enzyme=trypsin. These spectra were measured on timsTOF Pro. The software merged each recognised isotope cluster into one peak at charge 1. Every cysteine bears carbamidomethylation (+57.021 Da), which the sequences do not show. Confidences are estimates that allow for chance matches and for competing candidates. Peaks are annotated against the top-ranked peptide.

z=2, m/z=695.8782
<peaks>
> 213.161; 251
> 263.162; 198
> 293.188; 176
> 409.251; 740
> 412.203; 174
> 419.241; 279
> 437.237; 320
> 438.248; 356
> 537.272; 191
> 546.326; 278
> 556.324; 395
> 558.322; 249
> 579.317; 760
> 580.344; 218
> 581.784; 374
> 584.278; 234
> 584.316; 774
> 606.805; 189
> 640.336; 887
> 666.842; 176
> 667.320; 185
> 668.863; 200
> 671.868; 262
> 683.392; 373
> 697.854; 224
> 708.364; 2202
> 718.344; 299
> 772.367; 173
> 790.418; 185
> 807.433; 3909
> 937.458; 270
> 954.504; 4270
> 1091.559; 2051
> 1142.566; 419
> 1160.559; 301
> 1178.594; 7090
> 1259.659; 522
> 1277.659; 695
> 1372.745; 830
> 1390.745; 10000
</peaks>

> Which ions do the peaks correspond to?
579.32 y4+ | 708.36 y5+ +E | 807.43 y6+ +V | 954.50 y7+ +F | 1091.56 y8+ +H | 1178.59 y9+ +S | 1277.66 y10+ +V | 213.16 b2+ +LV | 584.32 b5+ +SHF | 683.39 b6+ +V | 790.42 y6-NH3+ | 537.27 y8-H2O++ | 1259.66 y10-H2O+ | 419.24 b4-H2O+ | 556.32 a5+ | 1390.75 prec+

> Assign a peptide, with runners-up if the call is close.
LVSHFVEEFKR
Certainty: 99%
Alternatives: none

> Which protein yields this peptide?
Heat shock 70 kDa protein 1-like (Hspa1l, P16627), residues 239 to 249 (other genes whose proteins hold it: 7).

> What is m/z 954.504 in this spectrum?
The peak at m/z 954.504 is assigned to y7+, which represents the last 7 residues (FVEEFKR), charge 1+.

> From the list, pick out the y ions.
y4, y5, y6, y7, y8, y9 and y10.

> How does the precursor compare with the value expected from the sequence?
Referenced to the computed m/z of 695.8775, the error is +1.0 ppm.